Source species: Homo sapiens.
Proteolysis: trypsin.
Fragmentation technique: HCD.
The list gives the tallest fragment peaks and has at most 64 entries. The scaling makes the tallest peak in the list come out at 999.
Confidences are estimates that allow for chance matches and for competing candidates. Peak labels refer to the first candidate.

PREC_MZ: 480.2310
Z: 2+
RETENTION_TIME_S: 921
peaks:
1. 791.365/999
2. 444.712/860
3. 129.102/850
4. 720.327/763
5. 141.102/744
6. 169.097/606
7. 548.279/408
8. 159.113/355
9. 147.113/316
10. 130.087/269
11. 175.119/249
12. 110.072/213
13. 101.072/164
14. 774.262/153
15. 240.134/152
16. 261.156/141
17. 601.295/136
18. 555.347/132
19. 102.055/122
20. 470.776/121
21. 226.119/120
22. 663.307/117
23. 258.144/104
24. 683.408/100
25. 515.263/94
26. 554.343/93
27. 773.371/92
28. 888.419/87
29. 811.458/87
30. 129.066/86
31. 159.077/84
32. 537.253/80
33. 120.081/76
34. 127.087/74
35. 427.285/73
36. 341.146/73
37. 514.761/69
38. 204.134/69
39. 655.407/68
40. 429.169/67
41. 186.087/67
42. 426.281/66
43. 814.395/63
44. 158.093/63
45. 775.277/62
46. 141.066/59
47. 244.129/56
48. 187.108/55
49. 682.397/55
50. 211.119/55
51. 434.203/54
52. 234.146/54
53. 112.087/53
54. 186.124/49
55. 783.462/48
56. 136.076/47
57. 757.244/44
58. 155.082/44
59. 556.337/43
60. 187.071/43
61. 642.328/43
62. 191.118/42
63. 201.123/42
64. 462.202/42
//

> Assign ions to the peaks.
{"791.365": "y8", "444.712": "y9^2", "720.327": "y7", "141.102": "a2", "169.097": "b2", "548.279": "y5", "175.119": "y1", "101.072": "imm(Q)", "240.134": "b3", "226.119": "internal PAG", "663.307": "y6", "888.419": "y9", "129.066": "internal AG", "341.146": "internal PAGD", "158.093": "y1-17", "112.087": "imm(R-17)"}

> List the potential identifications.
APAGDGSQTR (very high)

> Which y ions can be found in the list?
y1, y5, y6, y7, y8 and y9.

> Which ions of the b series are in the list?
b2 and b3.

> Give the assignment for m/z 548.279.
m/z 548.279 is y5: the last 5 residues (GSQTR), charge 1+.

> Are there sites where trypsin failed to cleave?
No missed cleavages.